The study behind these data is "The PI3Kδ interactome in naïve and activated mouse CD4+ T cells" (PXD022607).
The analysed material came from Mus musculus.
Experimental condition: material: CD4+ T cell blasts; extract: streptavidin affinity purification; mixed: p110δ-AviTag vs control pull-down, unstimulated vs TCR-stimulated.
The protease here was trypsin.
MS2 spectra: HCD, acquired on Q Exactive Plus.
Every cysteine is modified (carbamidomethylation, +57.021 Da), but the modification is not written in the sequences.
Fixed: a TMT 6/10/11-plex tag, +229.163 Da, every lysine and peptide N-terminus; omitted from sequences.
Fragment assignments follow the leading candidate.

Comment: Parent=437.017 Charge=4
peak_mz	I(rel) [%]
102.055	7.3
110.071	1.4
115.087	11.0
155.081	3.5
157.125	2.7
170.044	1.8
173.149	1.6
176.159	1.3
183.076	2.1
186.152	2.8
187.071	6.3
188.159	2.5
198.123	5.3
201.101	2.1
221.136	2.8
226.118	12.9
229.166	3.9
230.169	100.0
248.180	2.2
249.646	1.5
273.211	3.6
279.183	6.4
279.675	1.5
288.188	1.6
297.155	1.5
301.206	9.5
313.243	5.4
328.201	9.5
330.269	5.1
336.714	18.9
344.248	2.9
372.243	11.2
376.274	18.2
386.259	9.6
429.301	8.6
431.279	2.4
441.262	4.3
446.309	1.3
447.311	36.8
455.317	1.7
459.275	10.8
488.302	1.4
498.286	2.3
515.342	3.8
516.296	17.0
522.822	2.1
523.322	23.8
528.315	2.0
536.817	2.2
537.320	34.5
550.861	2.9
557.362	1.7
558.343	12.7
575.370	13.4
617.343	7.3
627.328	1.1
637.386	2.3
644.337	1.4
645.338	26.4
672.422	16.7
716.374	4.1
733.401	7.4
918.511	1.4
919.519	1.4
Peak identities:
y1 +K: 376.274
y2 +A: 447.311
y3 +Q: 575.370
y3++: 288.188
y4 +P: 672.422
y4++: 336.714
y5++ +K: 515.342
y6++ +A: 550.861
b1 +A: 301.206
b2 +A: 372.243
b3 +S: 459.275
b4 +G: 516.296
b5 +E: 645.338
b6 +A: 716.374
b7++ +K: 537.320
y2-H2O: 429.301
y3-H2O: 557.362
y3-NH3: 558.343
y3-NH3++: 279.675
y4-NH3++: 328.201
b3-H2O: 441.262
b4-H2O: 498.286
b5-H2O: 627.328
b7-H2O++: 528.315
a1: 273.211
a2: 344.248
a3: 431.279
a4: 488.302
a5: 617.343
internal GE: 187.071
internal PQ-CO: 198.123
internal PQ: 226.118
internal PQA: 297.155
internal KP: 455.317
imm E: 102.055
cleaved tag: 230.169
Sequence: AASGEAKPQAK (confidence 0.99)
Explained intensity: 79% | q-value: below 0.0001 | Protein: Histone H1.2 (H1-2, P15864) | Protein's organism: Mus musculus | Observed mass: 1744.039 Da